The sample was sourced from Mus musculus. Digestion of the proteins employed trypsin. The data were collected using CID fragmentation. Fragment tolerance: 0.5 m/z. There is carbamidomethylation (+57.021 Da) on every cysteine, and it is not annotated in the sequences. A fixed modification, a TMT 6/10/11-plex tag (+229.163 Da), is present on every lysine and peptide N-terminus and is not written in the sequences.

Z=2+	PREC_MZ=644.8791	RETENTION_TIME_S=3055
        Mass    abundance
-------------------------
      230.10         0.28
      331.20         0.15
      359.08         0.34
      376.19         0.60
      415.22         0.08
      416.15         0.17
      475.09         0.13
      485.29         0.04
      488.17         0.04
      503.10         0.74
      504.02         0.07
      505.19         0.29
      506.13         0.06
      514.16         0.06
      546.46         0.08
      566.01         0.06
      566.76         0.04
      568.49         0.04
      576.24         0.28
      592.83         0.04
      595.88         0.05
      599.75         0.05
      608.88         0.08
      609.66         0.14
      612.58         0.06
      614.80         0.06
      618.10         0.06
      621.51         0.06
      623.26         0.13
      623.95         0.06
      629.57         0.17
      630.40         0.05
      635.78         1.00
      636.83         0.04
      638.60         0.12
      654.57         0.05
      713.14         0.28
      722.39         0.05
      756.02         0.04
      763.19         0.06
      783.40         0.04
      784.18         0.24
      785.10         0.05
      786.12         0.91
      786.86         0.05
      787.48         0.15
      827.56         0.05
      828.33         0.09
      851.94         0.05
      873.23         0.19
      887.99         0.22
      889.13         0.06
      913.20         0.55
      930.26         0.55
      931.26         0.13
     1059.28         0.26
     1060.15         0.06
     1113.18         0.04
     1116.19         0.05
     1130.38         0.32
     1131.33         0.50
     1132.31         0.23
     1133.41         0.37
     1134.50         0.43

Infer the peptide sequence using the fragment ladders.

The precursor at m/z 644.8791, charge 2+, has a neutral mass of 1287.744 Da.

We read the y series from the C-terminus, starting from water plus a proton (19.018):
y1 376.19: +357.17 = K(+229.16)
y2 505.19: +129.00 = E
y3 576.24: +71.05 = A
y5 786.12: +209.88 = a gap that may be L/I + P (this step gives no order)
y6 873.23: +87.11 = S
y7 930.26: +57.03 = G
What is left from the last y ion to MH+: 358.49 = E with the terminal +229.16

We read the b series from the N-terminus, starting from a proton (1.007):
b1 359.08: +358.07 = E with the terminal +229.16
b2 416.15: +57.07 = G
b3 503.10: +86.95 = S
b5 713.14: +210.04 = a gap that may be L/I + P (this step gives no order)
b6 784.18: +71.04 = A
b7 913.20: +129.02 = E
From the final b ion to the full peptide (MH+, water subtracted): 357.54 = K(+229.16)

The steps fix EGS<210.04>AEK, where a mass stands for residues that they leave open.

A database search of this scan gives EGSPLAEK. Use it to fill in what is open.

210.04 Da is PL, whose residues add up to 210.137.
The peptide's calculated mass is 1287.744 Da.

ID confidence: 99%
Peak assignments: 376.19 = y1, 505.19 = y2, 576.24 = y3, 786.12 = y5, 873.23 = y6, 930.26 = y7, 359.08 = b1, 416.15 = b2, 503.10 = b3, 713.14 = b5, 784.18 = b6, 913.20 = b7, 488.17 = y2-17, 331.20 = a1, 475.09 = a3, 635.78 = prec-18^2, 504.02 = b3+i, 506.13 = y2+i, 785.10 = b6+i, 931.26 = y7+i